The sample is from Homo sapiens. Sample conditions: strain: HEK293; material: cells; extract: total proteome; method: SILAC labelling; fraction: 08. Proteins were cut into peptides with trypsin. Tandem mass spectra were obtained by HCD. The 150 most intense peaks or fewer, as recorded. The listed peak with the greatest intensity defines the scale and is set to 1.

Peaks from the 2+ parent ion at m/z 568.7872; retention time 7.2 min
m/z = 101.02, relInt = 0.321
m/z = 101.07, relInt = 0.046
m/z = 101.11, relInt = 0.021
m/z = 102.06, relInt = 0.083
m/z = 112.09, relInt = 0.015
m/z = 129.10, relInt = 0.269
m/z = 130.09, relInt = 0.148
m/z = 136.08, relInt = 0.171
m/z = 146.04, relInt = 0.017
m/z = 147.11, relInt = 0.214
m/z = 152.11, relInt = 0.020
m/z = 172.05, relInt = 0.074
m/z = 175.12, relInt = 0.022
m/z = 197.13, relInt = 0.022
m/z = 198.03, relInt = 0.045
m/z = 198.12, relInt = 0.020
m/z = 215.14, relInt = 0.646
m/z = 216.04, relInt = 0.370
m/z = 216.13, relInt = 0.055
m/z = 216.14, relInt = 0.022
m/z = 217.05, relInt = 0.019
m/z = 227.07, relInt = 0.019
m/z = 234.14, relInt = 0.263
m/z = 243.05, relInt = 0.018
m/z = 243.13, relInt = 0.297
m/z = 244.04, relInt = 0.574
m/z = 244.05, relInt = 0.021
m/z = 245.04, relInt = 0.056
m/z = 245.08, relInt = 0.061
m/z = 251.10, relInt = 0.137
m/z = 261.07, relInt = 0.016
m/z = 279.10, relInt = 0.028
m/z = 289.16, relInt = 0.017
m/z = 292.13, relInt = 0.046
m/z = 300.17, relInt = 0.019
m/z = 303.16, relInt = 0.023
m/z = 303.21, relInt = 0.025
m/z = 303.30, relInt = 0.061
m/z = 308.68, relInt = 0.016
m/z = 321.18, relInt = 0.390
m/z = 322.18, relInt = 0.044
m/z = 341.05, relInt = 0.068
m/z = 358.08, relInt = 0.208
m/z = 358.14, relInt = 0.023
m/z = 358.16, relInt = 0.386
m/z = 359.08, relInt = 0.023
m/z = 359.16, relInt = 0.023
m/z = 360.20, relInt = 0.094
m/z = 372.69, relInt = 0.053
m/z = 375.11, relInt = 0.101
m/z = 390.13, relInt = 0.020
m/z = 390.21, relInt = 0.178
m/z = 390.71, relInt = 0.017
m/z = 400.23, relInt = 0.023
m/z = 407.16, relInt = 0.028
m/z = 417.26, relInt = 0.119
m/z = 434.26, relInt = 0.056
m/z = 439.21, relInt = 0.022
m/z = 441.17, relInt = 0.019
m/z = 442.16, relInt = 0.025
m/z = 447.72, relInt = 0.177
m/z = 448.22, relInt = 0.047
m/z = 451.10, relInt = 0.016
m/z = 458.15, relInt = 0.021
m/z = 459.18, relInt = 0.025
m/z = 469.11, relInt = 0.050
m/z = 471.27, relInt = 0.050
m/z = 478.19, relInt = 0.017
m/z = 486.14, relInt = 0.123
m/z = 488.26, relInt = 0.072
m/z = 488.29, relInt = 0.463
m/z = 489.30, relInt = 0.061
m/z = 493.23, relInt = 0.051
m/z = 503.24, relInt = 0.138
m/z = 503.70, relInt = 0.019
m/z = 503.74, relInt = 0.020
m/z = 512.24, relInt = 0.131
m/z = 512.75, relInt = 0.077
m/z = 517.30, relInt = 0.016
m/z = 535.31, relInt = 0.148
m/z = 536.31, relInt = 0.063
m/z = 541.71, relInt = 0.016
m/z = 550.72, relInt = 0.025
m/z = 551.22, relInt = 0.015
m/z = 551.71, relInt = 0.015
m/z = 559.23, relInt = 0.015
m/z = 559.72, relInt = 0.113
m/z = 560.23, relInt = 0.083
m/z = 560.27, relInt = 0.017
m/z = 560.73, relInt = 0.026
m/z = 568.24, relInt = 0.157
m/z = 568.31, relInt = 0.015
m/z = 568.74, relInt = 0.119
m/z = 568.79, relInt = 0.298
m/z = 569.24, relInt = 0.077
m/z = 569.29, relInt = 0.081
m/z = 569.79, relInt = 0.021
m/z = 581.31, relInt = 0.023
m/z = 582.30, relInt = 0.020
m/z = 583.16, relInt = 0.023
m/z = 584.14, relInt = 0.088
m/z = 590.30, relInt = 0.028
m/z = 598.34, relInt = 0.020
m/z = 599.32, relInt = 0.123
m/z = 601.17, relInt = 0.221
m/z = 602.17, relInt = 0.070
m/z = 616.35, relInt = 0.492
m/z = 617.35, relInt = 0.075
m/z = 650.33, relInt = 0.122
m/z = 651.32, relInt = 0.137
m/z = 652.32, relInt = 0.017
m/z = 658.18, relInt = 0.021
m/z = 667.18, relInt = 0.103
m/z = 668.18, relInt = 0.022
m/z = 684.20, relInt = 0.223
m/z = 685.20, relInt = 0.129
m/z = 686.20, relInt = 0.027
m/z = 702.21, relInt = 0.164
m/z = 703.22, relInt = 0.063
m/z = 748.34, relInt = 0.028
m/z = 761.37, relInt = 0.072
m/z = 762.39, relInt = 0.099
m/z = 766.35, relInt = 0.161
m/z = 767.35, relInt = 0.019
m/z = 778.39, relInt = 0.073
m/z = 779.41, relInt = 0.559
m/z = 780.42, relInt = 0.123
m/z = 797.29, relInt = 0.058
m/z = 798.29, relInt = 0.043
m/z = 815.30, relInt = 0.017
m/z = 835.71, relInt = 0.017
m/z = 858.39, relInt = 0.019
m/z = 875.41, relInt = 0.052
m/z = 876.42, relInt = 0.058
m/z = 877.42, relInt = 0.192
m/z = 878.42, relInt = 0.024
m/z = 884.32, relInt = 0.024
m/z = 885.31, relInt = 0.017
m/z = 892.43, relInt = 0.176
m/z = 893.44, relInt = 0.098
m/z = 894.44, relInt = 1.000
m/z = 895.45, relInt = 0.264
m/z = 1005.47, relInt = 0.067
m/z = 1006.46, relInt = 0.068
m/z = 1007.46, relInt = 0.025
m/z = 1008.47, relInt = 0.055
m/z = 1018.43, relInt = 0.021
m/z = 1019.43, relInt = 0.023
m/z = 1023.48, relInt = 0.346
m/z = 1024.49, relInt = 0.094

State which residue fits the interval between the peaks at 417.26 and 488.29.
A gap of 71.03 fits alanine (A), residue mass 71.04.

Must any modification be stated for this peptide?
The answer is no.

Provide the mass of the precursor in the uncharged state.
Neutral mass: 1135.560 Da; formula: (m/z − 1.00728) × 2.

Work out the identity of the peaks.
147.11 y1; 303.21 y2; 417.26 y3; 488.29 y4; 616.35 y5; 308.68 y5++; 779.41 y6; 390.21 y6++; 894.44 y7; 447.72 y7++; 1023.48 y8; 512.24 y8++; 243.13 b2; 358.16 b3; 129.10 y1-H2O; 130.09 y1-NH3; 400.23 y3-NH3; 471.27 y4-NH3; 599.32 y5-NH3; 300.17 y5-NH3++; 762.39 y6-NH3; 876.42 y7-H2O; 877.42 y7-NH3; 439.21 y7-NH3++; 1005.47 y8-H2O; 1006.46 y8-NH3; 503.24 y8-H2O++; 215.14 a2; 560.27 parent-NH3++; 568.79 parent++; 227.07 int. ED-H2O; 245.08 int. ED; 251.10 int. DY-CO; 279.10 int. DY; 292.13 int. YQ; 407.16 int. DYQ; 478.19 int. DYQA; 101.07 Q immonium; 101.11 K immonium; 102.06 E immonium; 112.09 R-NH3 immonium; 136.08 Y immonium; 216.14 a2 M+1; 359.16 b3 M+1; 390.71 y6++ M+1; 448.22 y7++ M+1; 489.30 y4 M+1; 503.74 y8-H2O++ M+1; 512.75 y8++ M+1; 569.29 parent++ M+1; 569.79 parent++ M+2; 617.35 y5 M+1; 780.42 y6 M+1; 878.42 y7-NH3 M+1; 895.45 y7 M+1; 1007.46 y8-NH3 M+1; 1024.49 y8 M+1

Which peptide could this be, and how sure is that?
LEDYQANRK [0.99]

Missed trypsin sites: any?
1 in total, after R8.

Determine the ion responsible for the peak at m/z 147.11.
It is y1 at m/z 147.11: the last residue (K), charge 1+.

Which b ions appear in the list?
b2 and b3.